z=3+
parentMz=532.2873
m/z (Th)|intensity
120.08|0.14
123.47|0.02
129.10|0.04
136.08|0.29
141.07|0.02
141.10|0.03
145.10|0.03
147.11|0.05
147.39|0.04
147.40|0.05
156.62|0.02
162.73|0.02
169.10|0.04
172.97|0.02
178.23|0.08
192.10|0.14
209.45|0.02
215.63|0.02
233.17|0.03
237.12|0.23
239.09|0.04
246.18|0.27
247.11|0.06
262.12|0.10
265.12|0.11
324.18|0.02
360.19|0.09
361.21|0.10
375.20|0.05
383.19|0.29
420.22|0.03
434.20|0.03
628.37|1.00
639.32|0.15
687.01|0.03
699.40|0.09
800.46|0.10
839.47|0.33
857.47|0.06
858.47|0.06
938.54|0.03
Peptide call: YTLFNVGTAPAVDVK
Confidence: 0.99
Modifications: none; Matched intensity: 82%; Source protein: Translocon-associated protein subunit beta (LOC113502129, A0A7E5WF42); Precursor neutral mass: 1593.840 Da; Order not shown by the fragments: Y1-T2, L3-N5, P10-V12
Assignments:
- F immonium, 120.08
- y1-H2O, 129.10
- Y immonium, 136.08
- int AP-CO, 141.10
- y1, 147.11
- int AP, 169.10
- a2, 237.12
- y2, 246.18
- b2-H2O, 247.11
- int FN, 262.12
- b2, 265.12
- b3-H2O, 360.19
- y3, 361.21
- int LFN, 375.20
- int PAVD, 383.19
- y6, 628.37
- b5, 639.32
- y7, 699.40
- y8, 800.46
- y9-H2O, 839.47
- y9, 857.47

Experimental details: Species listed for the study: Spodoptera frugiperda and Trichoplusia ni. Conditions of this sample: strain: High Five; material: cells; extract: tryptic peptides, high pH reversed-phase prefractionated; method: MaxQuant Andromeda peak list, HCD FTMS. Enzymatic digestion was performed using trypsin. Peaks come from MaxQuant's processed lists, in which most multiply charged fragments are given as 1+.